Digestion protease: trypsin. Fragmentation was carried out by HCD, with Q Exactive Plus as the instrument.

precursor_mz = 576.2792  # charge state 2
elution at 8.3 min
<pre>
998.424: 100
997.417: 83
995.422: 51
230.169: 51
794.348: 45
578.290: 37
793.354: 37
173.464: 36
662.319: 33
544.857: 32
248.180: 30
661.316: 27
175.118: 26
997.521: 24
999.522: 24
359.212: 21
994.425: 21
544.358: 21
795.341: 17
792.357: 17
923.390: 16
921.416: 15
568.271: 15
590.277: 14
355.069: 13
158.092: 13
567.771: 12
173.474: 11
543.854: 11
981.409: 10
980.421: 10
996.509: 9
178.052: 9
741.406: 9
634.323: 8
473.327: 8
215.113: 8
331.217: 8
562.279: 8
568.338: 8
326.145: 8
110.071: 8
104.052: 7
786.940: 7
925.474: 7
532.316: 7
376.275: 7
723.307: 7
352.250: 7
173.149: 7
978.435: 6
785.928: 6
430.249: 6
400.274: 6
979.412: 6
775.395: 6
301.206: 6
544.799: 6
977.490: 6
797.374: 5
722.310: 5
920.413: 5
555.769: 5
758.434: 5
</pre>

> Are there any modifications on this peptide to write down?
Reportable modification: yes; a TMT 6/10/11-plex tag on the N-terminus and carbamidomethylation on C3.

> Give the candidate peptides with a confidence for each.
(+229.16)-EAC(+57.02)AMQGR, probability 99%

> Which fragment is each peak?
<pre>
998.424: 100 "?"
997.417: 83 "?"
995.422: 51 "?"
230.169: 51 "tag ion"
794.348: 45 "?"
578.290: 37 "?"
793.354: 37 "?"
173.464: 36 "?"
662.319: 33 "?"
544.857: 32 "?"
248.180: 30 "?"
661.316: 27 "b4+"
175.118: 26 "y1+"
997.521: 24 "?"
999.522: 24 "?"
359.212: 21 "b1+"
994.425: 21 "?"
544.358: 21 "?"
795.341: 17 "?"
792.357: 17 "b5+"
923.390: 16 "?"
921.416: 15 "?"
568.271: 15 "?"
590.277: 14 "b3+"
355.069: 13 "?"
158.092: 13 "y1-NH3+"
567.771: 12 "?"
173.474: 11 "?"
543.854: 11 "?"
981.409: 10 "?"
980.421: 10 "?"
996.509: 9 "?"
178.052: 9 "?"
741.406: 9 "?"
634.323: 8 "?"
473.327: 8 "?"
215.113: 8 "y2-NH3+"
331.217: 8 "a1+"
562.279: 8 "y5+"
568.338: 8 "?"
326.145: 8 "?"
110.071: 8 "?"
104.052: 7 "immonium M"
786.940: 7 "?"
925.474: 7 "?"
532.316: 7 "?"
376.275: 7 "?"
723.307: 7 "?"
352.250: 7 "?"
173.149: 7 "?"
978.435: 6 "?"
785.928: 6 "?"
430.249: 6 "b2+"
400.274: 6 "?"
979.412: 6 "?"
775.395: 6 "?"
301.206: 6 "?"
544.799: 6 "?"
977.490: 6 "?"
797.374: 5 "?"
722.310: 5 "y6+"
920.413: 5 "b6+"
555.769: 5 "?"
758.434: 5 "?"
</pre>

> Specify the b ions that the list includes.
b1, b2, b3, b4, b5 and b6.